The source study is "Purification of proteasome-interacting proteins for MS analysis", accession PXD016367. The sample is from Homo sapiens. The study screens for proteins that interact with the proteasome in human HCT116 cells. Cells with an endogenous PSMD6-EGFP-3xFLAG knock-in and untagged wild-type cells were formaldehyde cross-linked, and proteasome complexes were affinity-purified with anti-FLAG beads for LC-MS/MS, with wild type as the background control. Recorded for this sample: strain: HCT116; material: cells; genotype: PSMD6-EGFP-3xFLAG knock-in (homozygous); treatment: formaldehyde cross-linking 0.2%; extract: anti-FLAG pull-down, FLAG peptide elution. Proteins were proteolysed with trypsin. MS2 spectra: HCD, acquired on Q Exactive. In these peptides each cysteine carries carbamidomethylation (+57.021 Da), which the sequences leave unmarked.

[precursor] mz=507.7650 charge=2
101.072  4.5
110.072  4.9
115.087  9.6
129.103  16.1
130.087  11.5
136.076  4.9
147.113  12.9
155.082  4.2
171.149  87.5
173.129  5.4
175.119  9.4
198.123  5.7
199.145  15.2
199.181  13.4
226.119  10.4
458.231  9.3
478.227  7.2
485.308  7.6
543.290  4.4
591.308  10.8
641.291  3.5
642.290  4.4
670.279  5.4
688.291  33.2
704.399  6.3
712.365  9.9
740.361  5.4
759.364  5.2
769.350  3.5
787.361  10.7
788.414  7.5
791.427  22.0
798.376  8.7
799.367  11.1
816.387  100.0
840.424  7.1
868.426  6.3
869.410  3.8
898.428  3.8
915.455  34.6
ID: VVGSEFVQK with a sodium ion in place of a proton (+21.982 Da) (unlocalised)
Confidence: 90%
Species: Homo sapiens | Neutral mass: 1013.515 Da
Marked peaks: y(7) 816.387, a(2) 171.149, y(8) 915.455, y(1)-H2O 129.103, b(2) 199.145, y(1) 147.113, y(1)-NH3 130.087, y(7)-NH3 799.367, a(7) 712.365, y(8)(2+) 458.231, y(7)-H2O 798.376, a(8) 840.424, b(8) 868.426, b(7) 740.361, y(6) 759.364, Q immonium 101.072, y(8)-NH3 898.428, b(6) 641.291